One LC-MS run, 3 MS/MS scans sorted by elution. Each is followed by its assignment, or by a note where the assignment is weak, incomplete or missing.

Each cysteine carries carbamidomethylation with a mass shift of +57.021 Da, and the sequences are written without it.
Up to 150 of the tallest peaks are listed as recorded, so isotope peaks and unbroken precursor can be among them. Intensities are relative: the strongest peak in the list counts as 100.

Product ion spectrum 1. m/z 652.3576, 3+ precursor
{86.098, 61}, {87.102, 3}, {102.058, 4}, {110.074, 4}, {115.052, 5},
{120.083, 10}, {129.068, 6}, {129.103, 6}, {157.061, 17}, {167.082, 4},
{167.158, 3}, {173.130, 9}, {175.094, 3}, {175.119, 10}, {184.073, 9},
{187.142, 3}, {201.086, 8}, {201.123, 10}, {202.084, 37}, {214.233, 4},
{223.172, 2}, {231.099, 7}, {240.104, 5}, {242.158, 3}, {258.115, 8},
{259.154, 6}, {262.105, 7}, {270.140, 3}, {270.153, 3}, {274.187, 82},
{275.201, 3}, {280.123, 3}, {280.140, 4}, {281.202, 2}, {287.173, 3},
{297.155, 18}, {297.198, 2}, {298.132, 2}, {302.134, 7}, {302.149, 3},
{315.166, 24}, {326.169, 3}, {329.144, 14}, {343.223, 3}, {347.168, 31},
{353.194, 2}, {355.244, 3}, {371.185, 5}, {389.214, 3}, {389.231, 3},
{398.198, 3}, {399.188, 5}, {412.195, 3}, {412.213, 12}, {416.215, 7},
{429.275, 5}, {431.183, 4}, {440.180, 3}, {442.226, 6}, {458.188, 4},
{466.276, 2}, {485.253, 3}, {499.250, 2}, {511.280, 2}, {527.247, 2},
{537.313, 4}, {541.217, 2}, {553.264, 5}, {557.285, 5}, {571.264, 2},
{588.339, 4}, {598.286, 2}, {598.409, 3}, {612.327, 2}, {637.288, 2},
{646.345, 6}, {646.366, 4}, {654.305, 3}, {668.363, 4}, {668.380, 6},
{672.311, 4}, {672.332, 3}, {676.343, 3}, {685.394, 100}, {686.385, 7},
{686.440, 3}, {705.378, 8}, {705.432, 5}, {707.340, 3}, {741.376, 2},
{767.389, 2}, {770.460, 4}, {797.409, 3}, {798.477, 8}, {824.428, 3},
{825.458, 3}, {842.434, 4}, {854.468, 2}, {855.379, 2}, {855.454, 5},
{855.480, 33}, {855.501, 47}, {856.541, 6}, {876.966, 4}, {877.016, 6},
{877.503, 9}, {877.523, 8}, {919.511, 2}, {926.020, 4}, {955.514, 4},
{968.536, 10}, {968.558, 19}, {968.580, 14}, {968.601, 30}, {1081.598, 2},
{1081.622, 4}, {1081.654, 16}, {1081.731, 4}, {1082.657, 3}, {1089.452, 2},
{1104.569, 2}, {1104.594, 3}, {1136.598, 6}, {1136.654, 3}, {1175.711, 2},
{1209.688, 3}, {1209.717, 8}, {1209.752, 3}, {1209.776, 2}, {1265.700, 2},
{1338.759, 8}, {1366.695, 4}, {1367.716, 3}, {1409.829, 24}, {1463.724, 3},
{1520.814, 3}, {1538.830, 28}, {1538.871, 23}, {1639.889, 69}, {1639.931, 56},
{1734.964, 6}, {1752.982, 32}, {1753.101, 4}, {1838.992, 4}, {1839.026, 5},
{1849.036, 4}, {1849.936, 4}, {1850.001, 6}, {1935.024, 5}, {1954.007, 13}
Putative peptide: NSLTEAEQLLGIPAKDVR selected as M+1 (prob. 90%)
Share of listed intensity explained: 54%
Cleavages seen: 16 of 17
Order not fixed by the main ion series: N1-S2
Fragment matches: 86.098 = immonium L/I, 87.102 = immonium L/I M+1, 175.119 = y1, 184.073 = b2-H2O, 201.086 = internal EA, 201.123 = internal SL, 202.084 = b2, 259.154 = y4++, 274.187 = y2, 287.173 = a3, 297.155 = b3-H2O, 298.132 = b3-NH3, 302.134 = internal TEA, 315.166 = b3, 329.144 = internal AEQ, 389.214 = y3, 398.198 = b4-H2O, 399.188 = b4-NH3, 412.213 = internal PAKD, 416.215 = b4, 442.226 = internal AEQL, 458.188 = internal EAEQ, 511.280 = internal PAKDV, 527.247 = b5-H2O, 588.339 = y5, 598.286 = b6-H2O, 646.345 = p-NH3+++, 668.380 = y6-NH3, 685.394 = y6, 798.477 = y7, 855.379 = b8-H2O, 855.501 = y8, 968.580 = y9, 1081.654 = y10, 1082.657 = y10 M+1, 1209.717 = y11, 1338.759 = y12, 1366.695 = b13, 1409.829 = y13, 1520.814 = y14-H2O, 1538.871 = y14, 1639.889 = y15, 1734.964 = y16-H2O, 1752.982 = y16

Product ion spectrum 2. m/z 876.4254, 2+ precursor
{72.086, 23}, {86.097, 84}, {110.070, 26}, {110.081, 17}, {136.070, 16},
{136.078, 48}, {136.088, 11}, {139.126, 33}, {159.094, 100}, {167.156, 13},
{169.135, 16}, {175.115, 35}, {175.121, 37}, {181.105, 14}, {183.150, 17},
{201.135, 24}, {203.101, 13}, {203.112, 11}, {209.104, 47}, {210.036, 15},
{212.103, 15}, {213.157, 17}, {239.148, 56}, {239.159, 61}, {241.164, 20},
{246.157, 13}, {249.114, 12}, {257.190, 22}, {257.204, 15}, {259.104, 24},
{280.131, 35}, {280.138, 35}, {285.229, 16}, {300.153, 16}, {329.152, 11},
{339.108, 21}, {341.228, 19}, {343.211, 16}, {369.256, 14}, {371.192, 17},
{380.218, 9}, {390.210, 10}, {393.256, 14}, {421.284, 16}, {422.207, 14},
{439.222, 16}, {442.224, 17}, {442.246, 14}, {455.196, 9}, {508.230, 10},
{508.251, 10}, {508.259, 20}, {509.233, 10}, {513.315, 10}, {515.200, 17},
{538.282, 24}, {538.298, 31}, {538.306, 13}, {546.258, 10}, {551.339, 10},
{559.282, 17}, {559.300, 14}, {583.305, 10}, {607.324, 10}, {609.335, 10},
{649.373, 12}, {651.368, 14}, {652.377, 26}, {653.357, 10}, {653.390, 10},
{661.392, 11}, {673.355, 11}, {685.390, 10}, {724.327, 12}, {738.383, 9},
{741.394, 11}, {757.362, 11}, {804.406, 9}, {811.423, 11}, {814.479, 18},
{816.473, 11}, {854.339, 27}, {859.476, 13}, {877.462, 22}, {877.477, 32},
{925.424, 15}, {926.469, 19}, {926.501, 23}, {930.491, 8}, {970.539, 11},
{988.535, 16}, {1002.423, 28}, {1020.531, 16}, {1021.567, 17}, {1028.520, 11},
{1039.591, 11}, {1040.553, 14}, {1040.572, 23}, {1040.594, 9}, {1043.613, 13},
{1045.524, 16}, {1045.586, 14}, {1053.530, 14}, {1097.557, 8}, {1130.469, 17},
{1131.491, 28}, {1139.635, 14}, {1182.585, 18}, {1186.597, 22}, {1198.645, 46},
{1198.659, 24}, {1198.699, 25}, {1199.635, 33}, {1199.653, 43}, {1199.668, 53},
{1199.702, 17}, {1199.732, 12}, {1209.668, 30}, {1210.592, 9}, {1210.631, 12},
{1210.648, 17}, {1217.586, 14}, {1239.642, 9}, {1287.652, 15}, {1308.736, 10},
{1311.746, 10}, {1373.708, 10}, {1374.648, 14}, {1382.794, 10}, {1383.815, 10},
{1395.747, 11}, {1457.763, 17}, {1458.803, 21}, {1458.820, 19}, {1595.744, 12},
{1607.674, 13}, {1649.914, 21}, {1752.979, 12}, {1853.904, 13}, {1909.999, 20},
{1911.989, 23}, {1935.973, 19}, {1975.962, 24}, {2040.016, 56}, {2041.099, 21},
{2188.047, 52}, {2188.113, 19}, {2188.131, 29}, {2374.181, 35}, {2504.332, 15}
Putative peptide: unassigned
Seems to contain ions of: AHAVESSDGFEWFELLRPVEGTDDYLVYTR, 4+, precursor 876.17. Ions: 175.121 = y1, 209.104 = b2, 280.138 = b3, 508.251 = b5, 538.298 = y4, 1130.469 = b11, 1909.999 = y16

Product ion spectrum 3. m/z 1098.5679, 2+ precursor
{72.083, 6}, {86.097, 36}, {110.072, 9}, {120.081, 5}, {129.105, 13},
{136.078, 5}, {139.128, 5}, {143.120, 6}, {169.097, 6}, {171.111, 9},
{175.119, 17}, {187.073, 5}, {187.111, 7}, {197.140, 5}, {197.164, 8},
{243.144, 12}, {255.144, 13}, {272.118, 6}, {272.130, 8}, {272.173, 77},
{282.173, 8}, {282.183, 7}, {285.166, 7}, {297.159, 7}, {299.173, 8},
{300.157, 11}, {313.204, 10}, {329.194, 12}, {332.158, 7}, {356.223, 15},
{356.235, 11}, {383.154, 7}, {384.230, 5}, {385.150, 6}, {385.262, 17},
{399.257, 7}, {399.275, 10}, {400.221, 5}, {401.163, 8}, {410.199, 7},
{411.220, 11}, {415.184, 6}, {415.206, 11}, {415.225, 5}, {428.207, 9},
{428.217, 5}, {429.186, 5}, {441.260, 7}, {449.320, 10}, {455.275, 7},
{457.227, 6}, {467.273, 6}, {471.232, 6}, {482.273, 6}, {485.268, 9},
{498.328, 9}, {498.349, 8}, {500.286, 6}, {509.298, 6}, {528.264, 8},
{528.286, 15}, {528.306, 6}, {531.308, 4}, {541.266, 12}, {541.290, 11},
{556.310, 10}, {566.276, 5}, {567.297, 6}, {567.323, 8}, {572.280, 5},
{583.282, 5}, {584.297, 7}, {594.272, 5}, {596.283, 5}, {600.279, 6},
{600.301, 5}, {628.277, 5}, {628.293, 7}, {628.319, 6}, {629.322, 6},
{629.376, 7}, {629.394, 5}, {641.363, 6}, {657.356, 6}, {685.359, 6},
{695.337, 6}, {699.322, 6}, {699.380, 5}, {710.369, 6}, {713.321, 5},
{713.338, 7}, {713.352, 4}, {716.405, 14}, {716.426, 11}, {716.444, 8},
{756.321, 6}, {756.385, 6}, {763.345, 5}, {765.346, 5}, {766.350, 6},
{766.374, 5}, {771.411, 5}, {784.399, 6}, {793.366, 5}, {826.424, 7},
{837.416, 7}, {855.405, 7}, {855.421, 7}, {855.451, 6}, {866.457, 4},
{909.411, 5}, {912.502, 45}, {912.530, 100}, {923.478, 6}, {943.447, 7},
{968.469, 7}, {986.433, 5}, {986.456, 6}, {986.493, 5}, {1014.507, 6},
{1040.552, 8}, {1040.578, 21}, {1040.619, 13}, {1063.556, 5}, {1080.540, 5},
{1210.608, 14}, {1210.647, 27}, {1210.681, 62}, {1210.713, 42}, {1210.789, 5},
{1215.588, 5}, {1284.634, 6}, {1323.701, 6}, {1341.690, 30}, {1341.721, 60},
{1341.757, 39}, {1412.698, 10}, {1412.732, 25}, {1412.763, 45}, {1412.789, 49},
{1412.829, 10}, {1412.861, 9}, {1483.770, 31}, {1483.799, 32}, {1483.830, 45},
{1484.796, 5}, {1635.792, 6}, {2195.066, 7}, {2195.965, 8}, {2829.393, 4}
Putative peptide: APFAPCGNLVRTVVADAQGPR (prob. 45%)
Fragment matches: 72.083 = immonium V, 86.097 = immonium L/I, 120.081 = immonium F, 169.097 = b2, 175.119 = y1, 255.144 = y2-NH3, 272.173 = y2, 329.194 = y3, 528.286 = y5, 826.424 = b16-NH3++, 912.502 = y9, 1014.507 = y19++, 1284.634 = b12

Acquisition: Sample origin: Streptomyces globisporus. Streptomyces isolates from the rhizosphere of wild medicinal plants are screened for novel bioactive compounds, with shotgun proteomics used to support discovery and characterization. Isolates were grown in ISP-4 broth for three days and their intracellular proteins were profiled. Cleavage enzyme: trypsin. Instrument = TripleTOF 5600.